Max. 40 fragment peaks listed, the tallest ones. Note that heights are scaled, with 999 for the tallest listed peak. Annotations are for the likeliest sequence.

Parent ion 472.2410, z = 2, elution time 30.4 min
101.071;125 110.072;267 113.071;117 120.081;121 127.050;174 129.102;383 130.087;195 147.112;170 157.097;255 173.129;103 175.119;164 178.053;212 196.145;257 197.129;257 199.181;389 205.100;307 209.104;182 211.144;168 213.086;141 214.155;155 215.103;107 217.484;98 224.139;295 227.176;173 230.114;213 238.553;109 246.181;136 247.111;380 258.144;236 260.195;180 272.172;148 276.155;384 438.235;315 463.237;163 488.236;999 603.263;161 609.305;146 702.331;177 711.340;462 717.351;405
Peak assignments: {"147.112": "y1 +K", "276.155": "y2 +E", "488.236": "y4 +PD", "603.263": "y5 +D", "702.331": "y6 +V", "129.102": "y1-H2O", "130.087": "y1-NH3", "258.144": "y2-H2O", "224.139": "b2-H2O", "438.235": "b4-H2O", "101.071": "a1", "214.155": "a2", "463.237": "p-H2O²⁺"}
Leading candidate: QLVDPDEK
ID confidence: 0.99
Mods: none | Elemental formula: C40H66N10O16 | Theoretical neutral mass: 942.4658 Da | Cleavages seen: 5 of 7 | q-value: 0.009 | Order not shown by the fragments: Q1-L2, P5-D6

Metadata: Enzyme: trypsin. MS instrument: Q Exactive | fragmentation: HCD.